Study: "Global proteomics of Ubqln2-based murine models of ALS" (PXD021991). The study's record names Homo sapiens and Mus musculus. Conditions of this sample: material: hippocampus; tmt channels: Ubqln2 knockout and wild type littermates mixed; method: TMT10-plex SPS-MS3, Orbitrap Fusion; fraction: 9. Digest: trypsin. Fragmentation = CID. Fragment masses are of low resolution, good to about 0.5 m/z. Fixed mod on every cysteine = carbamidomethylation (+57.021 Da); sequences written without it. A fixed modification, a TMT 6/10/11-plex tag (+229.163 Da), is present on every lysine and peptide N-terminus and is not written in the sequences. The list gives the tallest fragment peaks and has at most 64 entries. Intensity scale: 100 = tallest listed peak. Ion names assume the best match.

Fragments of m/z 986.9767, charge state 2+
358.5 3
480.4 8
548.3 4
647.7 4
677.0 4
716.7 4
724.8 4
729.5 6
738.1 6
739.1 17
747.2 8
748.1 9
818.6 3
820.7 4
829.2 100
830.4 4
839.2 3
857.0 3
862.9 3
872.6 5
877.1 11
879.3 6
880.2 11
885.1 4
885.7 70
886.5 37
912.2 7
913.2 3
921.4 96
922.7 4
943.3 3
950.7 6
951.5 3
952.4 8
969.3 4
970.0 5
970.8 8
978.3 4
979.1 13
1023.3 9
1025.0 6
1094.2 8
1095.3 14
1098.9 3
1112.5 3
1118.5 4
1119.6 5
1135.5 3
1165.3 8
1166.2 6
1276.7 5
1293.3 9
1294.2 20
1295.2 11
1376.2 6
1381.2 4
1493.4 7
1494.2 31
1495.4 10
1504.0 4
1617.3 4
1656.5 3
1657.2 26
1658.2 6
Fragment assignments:
ion	m/z
y8	879.3
y12	1135.5
b8	952.4
b9 +A	1023.3
b10 +A	1094.2
b11 +A	1165.3
b12 +Q	1293.3
b15 +SLY	1656.5
y12-NH3	1118.5
b7-H2O	877.1
b11 M+1	1166.2
Best match: YEGSGDGGAAAQSLYIAN (90%)
Modifications: only the fixed ones
Theoretical neutral mass: 1971.9377 Da
Mass error: +0.6 ppm
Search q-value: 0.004
Precursor neutral mass: 1971.939 Da
Order not fixed by the main ion series: Y1-D6, S13-Y15, I16-N18